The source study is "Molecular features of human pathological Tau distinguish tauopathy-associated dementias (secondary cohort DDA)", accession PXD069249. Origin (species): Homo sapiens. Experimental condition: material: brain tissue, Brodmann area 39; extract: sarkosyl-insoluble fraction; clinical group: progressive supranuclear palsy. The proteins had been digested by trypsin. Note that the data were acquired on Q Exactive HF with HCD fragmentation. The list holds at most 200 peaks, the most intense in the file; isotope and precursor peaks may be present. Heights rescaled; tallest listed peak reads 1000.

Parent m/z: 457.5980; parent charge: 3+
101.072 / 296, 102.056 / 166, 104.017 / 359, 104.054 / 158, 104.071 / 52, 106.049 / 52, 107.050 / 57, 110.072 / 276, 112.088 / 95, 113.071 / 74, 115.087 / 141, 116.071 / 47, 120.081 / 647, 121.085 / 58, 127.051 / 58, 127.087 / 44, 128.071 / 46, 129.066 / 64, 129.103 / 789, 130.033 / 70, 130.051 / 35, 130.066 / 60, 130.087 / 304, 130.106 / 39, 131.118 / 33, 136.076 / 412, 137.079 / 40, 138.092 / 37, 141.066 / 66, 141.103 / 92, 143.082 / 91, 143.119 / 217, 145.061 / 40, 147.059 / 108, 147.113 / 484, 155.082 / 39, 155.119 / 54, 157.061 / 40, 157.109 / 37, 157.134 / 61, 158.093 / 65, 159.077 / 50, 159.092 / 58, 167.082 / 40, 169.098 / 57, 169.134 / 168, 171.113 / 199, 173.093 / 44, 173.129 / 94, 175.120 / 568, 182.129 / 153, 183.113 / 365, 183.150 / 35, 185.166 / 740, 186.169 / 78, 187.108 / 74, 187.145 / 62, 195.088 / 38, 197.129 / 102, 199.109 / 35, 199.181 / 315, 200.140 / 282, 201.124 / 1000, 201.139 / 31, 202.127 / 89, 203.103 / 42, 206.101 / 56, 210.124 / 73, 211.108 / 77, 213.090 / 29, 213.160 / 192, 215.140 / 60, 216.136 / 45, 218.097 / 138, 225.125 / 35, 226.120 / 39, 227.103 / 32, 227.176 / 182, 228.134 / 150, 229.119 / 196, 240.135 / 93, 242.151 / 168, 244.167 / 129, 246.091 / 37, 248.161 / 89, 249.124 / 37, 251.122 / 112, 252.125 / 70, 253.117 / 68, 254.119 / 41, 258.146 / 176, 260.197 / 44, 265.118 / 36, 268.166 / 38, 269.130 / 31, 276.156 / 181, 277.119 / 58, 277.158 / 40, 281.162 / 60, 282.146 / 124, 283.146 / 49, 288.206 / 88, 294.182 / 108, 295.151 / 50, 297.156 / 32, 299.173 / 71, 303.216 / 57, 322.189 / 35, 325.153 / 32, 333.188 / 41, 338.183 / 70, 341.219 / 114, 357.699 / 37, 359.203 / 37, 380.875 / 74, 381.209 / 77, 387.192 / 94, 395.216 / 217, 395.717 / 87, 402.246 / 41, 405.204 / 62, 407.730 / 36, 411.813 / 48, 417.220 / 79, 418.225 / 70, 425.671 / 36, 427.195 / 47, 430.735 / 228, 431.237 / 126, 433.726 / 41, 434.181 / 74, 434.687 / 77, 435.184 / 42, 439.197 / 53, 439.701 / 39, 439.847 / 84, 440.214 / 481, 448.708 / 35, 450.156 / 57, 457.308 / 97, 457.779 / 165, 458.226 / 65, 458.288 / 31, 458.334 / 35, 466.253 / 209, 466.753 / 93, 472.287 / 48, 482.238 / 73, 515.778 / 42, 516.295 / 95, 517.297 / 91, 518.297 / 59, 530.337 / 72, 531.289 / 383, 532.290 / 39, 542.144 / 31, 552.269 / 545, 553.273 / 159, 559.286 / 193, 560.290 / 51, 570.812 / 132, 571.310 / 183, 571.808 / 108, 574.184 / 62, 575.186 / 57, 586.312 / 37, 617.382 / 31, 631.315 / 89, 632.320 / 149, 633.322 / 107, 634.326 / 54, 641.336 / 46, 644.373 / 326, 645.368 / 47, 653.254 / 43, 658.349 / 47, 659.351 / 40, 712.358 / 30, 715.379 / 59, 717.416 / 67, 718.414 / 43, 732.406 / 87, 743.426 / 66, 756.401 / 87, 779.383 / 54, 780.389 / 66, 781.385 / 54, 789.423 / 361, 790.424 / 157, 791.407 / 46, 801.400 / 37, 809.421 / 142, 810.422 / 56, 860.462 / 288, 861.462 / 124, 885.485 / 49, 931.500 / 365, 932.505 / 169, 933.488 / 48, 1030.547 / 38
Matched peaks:
175.120 → y1
303.216 → y2
645.368 → y5
732.406 → y6
789.423 → y7
395.216 → y7 2+
860.462 → y8
430.735 → y8 2+
931.500 → y9
466.253 → y9 2+
213.160 → b2
341.219 → b3
157.109 → y1-H2O
158.093 → y1-NH3
200.140 → y3-NH3 2+
715.379 → y6-NH3
357.699 → y6-H2O 2+
570.812 → y11-H2O 2+
571.310 → y11-NH3 2+
185.166 → a2
242.151 → internal VAA
299.173 → internal QVA
101.072 → immonium Q
112.088 → immonium R-NH3
186.169 → a2 iso1
395.717 → y7 2+ iso1
431.237 → y8 2+ iso1
466.753 → y9 2+ iso1
571.808 → y11-NH3 2+ iso1
790.424 → y7 iso1
861.462 → y8 iso1
932.505 → y9 iso1
Suggested sequence: VIQVAAGSS(fo)NLKR (50%); or VIQVAAGS(fo)SNLKR (40%)
The fragments leave the site open.
Taxon: Homo sapiens